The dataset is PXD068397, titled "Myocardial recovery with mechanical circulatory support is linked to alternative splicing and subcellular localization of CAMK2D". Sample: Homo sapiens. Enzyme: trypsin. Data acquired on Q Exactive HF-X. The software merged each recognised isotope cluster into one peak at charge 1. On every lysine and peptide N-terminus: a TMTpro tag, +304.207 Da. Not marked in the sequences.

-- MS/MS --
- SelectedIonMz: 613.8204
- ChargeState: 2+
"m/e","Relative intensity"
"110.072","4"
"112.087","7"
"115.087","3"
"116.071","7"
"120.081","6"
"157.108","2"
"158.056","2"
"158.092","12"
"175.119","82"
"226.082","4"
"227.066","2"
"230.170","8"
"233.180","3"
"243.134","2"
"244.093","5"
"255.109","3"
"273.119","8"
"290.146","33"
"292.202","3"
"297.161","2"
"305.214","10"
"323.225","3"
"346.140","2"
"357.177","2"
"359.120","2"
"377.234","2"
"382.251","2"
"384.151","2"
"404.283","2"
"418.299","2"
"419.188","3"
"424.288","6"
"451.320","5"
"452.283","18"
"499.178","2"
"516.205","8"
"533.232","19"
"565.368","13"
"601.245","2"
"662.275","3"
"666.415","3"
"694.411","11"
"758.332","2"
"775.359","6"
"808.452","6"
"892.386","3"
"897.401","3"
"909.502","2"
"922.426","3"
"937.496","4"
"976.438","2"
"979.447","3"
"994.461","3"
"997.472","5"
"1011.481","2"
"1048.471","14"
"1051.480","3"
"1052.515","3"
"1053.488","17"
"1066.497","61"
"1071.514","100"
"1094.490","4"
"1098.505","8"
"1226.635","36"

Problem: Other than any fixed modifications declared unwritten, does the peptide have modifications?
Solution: No reportable modification.

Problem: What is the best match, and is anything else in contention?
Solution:
1. FLENEDR [0.99]

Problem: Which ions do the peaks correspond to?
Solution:
mz,ion
175.119,y(1)
1226.635,p
290.146,y(2)
533.232,y(4)
452.283,b(1)
565.368,b(2)
158.092,y(1)-NH3
694.411,b(3)
305.214,intact tag
516.205,y(4)-NH3
273.119,y(2)-NH3
112.087,imm. R-NH3
775.359,y(6)
808.452,b(4)
424.288,a(1)
120.081,imm. F
244.093,int. EN
226.082,int. EN-H2O
937.496,b(5)
662.275,y(5)
419.188,y(3)
1052.515,b(6)
666.415,a(3)
243.134,int. LE
357.177,int. LEN
157.108,y(1)-H2O
758.332,y(6)-NH3
909.502,a(5)
359.120,int. NED

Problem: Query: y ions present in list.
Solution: y1, y2, y3, y4, y5 and y6.

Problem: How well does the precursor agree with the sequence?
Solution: The calculated value is m/z 613.8205, and the resulting error is -0.1 ppm.

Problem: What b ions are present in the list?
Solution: b1, b2, b3, b4, b5 and b6.